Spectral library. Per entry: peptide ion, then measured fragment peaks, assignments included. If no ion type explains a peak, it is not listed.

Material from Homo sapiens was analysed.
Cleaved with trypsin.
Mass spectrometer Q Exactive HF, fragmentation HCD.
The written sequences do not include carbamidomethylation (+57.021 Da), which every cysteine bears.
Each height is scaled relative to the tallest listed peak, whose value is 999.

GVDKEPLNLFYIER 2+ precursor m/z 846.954
120.081	87	imm F
129.102	398	a2
136.076	104	imm Y
157.097	29	b2
158.093	21	y1-NH3
175.119	130	y1
183.150	18	internal PL-CO
199.107	15	internal EP-CO
209.092	28	internal EP-H2O
211.145	16	internal PL
227.102	16	internal EP
228.134	22	internal LN
240.135	33	internal KE-H2O
244.129	245	a3
258.146	20	internal KE
272.124	16	b3
304.162	16	y2
325.187	56	internal PLN
355.161	26	internal DKE-H2O
373.172	32	internal DKE
382.209	33	b4-H2O
400.218	69	b4
417.247	30	y3
501.268	21	a5
511.253	156	b5-H2O
529.261	271	b5
580.304	68	y4
582.825	22	y9^2
727.380	68	y5
840.458	29	y6
954.507	100	y7
1067.579	63	y8
1164.640	999	y9
1275.671	29	y10-H2O
1293.681	211	y10
ID confidence: confident, 99%

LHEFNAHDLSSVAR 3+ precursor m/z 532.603
110.072	999	imm H
120.081	135	imm F
158.092	81	y1-NH3
175.119	252	y1
183.113	44	internal LS-H2O
201.123	47	internal LS
223.155	215	a2
229.130	54	y2-NH3
234.124	285	internal FN-CO
239.114	52	internal HE-CO
246.157	43	y2
251.150	638	b2
253.093	145	internal HD
262.119	47	internal FN
267.109	183	internal HE
324.129	46	internal AHD
345.221	44	y3
373.151	104	internal EFN-H2O
380.193	107	b3
391.161	56	internal EFN
432.257	146	y4
442.733	287	y8^2
462.198	55	internal EFNA
478.250	78	y9^2
482.717	175	b8^2
494.907	256	y13^3
495.241	316	y13^3+i
519.289	539	y5
528.220	63	internal HEFN
535.274	61	y10^2
608.802	134	y11^2
632.373	657	y6
641.302	47	b5
664.325	142	y12-H2O^2
673.327	218	y12^2
712.341	164	b6
729.389	45	y7-H2O
747.399	986	y7
884.459	324	y8
955.493	114	y9
1069.540	72	y10
ID confidence: confident, 99%

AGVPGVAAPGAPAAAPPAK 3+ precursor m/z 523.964
129.103	161	y1-H2O
130.087	66	y1-NH3
147.113	108	y1
200.139	47	a3
226.119	177	internal APG
228.134	97	b3
240.134	105	internal AAP
254.150	198	internal GVP
266.149	83	internal APP
297.156	99	internal AAPG
297.192	88	y3-H2O
311.171	80	internal GVPG
315.203	159	y3
325.187	220	b4
337.187	51	internal AAPP
361.713	472	y8^2
396.224	234	internal PGVAA
408.224	120	internal PAAAP
412.256	999	y4
483.293	131	y5
554.330	281	y6
625.367	320	y7
722.420	338	y8
850.474	61	y10
947.531	142	y11
ID confidence: confident, 99%

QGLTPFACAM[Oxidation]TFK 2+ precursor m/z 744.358
120.081	490	imm F
129.102	429	y1-H2O
130.086	143	y1-NH3
147.113	278	y1
158.093	173	a2
168.076	440	b2-H2O
186.087	519	b2
281.163	219	b3-H2O
282.144	409	b3-NH3
294.182	154	y2
299.171	769	b3
382.208	217	b4-H2O
383.191	428	b4-NH3
400.217	150	b4
544.747	331	y9^2
709.328	154	y6-CH4SO
735.354	203	p-H2O^2
773.326	210	y6
780.372	340	y7-CH4SO
844.363	347	y7
927.435	159	y8-CH4SO
1024.491	999	y9-CH4SO
1088.492	709	y9
1125.540	217	y10-CH4SO
1189.535	182	y10
ID confidence: confident, 99%

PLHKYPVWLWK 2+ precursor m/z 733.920
110.072	999	imm H
129.102	590	y1-H2O
130.086	216	y1-NH3
136.076	285	imm Y
147.113	325	y1
159.092	668	imm W
169.133	81	internal PV-CO
183.148	210	a2
197.128	115	internal PV
251.150	147	internal LH
266.161	322	internal HK
272.174	107	internal WL-CO
300.171	91	internal WL
315.181	41	y2-H2O
316.165	117	y2-NH3
333.192	542	y2
348.203	309	b3
383.207	201	internal PVW
446.275	102	y3
476.298	128	b4
496.292	229	internal PVWL
567.827	47	b9^2
621.347	124	b5-H2O
628.849	275	y9^2
632.360	167	y4
639.363	103	b5
828.480	276	y6
991.539	365	y7
1021.555	90	b8
1119.634	214	y8
ID confidence: confident, 99%